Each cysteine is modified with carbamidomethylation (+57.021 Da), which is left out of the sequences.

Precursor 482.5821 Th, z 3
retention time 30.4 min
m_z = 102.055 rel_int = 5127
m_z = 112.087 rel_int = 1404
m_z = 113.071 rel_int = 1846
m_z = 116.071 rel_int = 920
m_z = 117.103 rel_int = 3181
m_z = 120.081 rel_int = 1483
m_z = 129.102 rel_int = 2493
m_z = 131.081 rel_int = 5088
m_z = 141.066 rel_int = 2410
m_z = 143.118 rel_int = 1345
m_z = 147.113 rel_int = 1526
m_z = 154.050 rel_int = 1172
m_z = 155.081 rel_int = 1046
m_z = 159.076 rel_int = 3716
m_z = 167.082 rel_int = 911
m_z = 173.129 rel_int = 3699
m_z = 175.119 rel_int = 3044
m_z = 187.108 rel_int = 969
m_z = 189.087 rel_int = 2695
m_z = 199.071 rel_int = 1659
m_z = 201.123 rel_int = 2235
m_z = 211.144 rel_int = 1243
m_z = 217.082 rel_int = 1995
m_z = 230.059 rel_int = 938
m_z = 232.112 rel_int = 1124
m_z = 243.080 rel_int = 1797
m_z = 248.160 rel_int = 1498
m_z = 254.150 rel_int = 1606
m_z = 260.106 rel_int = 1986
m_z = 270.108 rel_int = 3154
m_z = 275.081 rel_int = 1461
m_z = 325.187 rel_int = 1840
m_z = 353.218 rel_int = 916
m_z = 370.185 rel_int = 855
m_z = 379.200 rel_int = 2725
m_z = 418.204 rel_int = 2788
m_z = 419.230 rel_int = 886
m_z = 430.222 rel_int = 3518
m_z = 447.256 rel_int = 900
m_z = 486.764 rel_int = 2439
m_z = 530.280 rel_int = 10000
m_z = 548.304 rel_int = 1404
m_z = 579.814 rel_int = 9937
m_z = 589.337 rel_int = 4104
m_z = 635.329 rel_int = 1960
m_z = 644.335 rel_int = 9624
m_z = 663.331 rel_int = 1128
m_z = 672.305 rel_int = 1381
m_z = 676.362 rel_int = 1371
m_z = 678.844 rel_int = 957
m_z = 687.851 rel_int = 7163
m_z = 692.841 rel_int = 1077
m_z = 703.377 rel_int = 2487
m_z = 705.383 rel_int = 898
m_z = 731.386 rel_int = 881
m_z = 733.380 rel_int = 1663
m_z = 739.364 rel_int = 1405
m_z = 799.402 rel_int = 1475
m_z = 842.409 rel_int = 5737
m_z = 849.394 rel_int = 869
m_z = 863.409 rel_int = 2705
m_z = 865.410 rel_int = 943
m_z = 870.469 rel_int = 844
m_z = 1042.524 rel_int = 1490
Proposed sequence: ASEVSIGIRDNER (secure)
Chemical formula: C58H100N20O23
Calculated mass: 1444.7270 Da
Precursor mass error: -1.8 ppm
Explained intensity: 55%
Bond coverage: 8 of 12
Protein: Scinderin like b (scinlb, A0A671XT38)
Neutral mass: 1444.724 Da
Residues whose order the peaks leave open: G7-D10, N11-E12
Peaks accounted for: imm E (102.06) | imm R-NH3 (112.09) | a2 (131.08) | b2-H2O (141.07) | b2 (159.08) | int. SI-CO (173.13) | y1 (175.12) | int. VS (187.11) | int. SE-CO (189.09) | int. SE-H2O (199.07) | int. SI (201.12) | int. SE (217.08) | b3-H2O (270.11) | y3 (418.20) | y7^2+ (430.22) | y8^2+ (486.76) | y9^2+ (530.28) | y10^2+ (579.81) | y11-H2O^2+ (635.33) | y5-NH3 (672.31) | y12-H2O^2+ (678.84) | y12^2+ (687.85) | y7-NH3 (842.41) | y9-NH3 (1042.52)

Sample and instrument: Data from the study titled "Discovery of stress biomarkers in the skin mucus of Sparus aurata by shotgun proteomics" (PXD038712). In terms of species, the sample is from Sparus aurata. Experimental condition: material: skin mucus; treatment: hypoxia. Peptides were generated by digestion with trypsin. The spectra were recorded on Q Exactive.